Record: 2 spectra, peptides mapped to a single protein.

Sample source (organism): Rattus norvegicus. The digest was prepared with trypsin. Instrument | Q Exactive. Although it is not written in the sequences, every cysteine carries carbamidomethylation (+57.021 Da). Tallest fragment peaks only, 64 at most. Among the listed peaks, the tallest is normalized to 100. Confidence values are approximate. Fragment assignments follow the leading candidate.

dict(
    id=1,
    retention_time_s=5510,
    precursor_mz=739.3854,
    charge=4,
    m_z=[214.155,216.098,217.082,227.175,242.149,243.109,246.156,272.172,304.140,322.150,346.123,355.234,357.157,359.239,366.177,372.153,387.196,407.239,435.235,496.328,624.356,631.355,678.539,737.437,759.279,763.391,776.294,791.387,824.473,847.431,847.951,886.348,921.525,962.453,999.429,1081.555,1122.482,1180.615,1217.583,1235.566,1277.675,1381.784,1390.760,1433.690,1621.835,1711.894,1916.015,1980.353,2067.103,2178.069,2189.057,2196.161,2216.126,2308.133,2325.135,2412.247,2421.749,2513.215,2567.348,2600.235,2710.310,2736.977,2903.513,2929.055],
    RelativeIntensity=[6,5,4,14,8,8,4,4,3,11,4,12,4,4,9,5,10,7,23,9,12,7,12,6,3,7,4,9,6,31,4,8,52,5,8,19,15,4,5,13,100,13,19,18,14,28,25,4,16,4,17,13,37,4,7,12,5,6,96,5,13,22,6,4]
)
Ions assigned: 216.098: internal QS, 217.082: internal SE, 227.175: b2, 243.109: internal NQ, 246.156: y2, 304.140: internal PSH-H2O, 322.150: internal PSH, 346.123: internal SEE, 355.234: b3, 357.157: internal PVC, 359.239: y3, 372.153: internal ENQ, 435.235: internal IPSH, 624.356: y5, 631.355: internal PSHLPV, 737.437: y6, 824.473: y7, 847.951: y15-NH3^2+, 921.525: y8, 1081.555: y9, 1180.615: y10, 1277.675: y11, 1390.760: y12, 1711.894: y15, 2067.103: y18, 2308.133: y20-NH3, 2710.310: y24-H2O
Plausible peptides: {"LIQSTSEENQIPSHLPVCPSLQHIAR": "confident, 99%"}
Probable co-eluting peptide: QLICDPSYIPDR/2 at m/z 738.86, with 242.149: b2, 387.196: y3, 847.431: y7, 962.453: y8, 1122.482: y9, 1235.566: y10

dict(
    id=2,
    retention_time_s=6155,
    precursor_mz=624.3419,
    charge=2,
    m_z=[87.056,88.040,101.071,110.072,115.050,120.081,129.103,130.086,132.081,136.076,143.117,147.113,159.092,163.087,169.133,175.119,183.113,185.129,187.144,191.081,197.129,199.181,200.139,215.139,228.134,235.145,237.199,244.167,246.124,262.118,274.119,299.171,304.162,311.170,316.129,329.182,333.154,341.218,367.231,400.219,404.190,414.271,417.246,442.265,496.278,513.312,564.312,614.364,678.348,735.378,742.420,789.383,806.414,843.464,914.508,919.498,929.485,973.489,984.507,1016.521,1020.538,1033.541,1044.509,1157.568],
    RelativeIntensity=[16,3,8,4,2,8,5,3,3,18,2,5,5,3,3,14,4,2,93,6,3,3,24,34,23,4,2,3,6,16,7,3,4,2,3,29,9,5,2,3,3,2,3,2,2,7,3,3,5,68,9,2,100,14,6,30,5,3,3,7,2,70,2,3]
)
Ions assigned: 87.056: imm(N), 120.081: imm(F), 175.119: y1, 185.129: internal LA, 187.144: a2, 197.129: b2-H2O, 200.139: internal LN-CO, 215.139: b2, 228.134: internal LN, 262.118: internal NF, 299.171: internal NLA, 304.162: y2, 311.170: b3-H2O, 329.182: b3, 341.218: internal LNL, 400.219: y3-NH3, 414.271: a4, 417.246: y3, 442.265: b4, 496.278: b5-NH3, 564.312: y4, 735.378: y6, 789.383: y7-NH3, 806.414: y7, 919.498: y8, 1016.521: y9-NH3, 1033.541: y9
Plausible peptides: {"TLNLAGNFLER": "confident, 99%"}

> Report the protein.
Nischarin (Nisch, Q4G017).